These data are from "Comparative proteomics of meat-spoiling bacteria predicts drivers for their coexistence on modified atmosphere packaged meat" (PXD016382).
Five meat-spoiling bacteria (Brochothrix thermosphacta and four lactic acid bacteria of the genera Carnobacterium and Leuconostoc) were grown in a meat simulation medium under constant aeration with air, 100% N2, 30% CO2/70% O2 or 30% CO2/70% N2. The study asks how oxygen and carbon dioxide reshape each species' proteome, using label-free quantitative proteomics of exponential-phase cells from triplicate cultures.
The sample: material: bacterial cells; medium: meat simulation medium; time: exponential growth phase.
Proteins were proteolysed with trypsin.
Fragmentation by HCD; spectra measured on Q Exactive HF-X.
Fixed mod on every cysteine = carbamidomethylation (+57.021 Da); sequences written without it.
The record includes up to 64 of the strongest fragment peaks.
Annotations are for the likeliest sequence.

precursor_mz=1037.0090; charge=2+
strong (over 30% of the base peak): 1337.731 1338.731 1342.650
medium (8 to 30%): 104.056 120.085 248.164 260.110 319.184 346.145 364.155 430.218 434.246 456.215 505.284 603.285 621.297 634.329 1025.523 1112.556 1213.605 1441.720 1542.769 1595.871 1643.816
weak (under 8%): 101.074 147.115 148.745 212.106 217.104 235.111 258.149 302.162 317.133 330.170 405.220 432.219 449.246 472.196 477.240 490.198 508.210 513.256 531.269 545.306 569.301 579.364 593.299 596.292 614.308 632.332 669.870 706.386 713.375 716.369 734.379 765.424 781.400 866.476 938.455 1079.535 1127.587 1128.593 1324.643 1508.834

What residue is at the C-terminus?
Lysine, i.e. K.

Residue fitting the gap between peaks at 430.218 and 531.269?
Gap of 101.051 observed, consistent with residue mass 101.048 for threonine (T).

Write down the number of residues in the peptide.
Length: 18 residues.

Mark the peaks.
147.115 -> y1 | 248.164 -> y2 | 434.246 -> y3 | 505.284 -> y4 | 634.329 -> y5 | 781.400 -> y6 | 1025.523 -> y8 | 1112.556 -> y9 | 1213.605 -> y10 | 1342.650 -> y11 | 1441.720 -> y12 | 1542.769 -> y13 | 1643.816 -> y14 | 430.218 -> b4 | 531.269 -> b5 | 1324.643 -> y11-18 | 513.256 -> b5-18 | 614.308 -> b6-18 | 713.375 -> b7-18 | 317.133 -> int(GMQ) | 330.170 -> int(TVE) | 104.056 -> immonium M | 120.085 -> immonium F

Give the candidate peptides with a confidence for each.
LGMQTTVETSPFFEAWTK (probable, 90%)
Probable co-eluting peptide: FSEISGIPINFTGEGYVLK, charge 2, m/z 1036.06; its peaks: 235.111 -> b2 | 364.155 -> b3 | 477.240 -> b4 | 621.297 -> b6 | 734.379 -> b7 | 765.424 -> y7 | 866.476 -> y8 | 1127.587 -> y10 | 1337.731 -> y12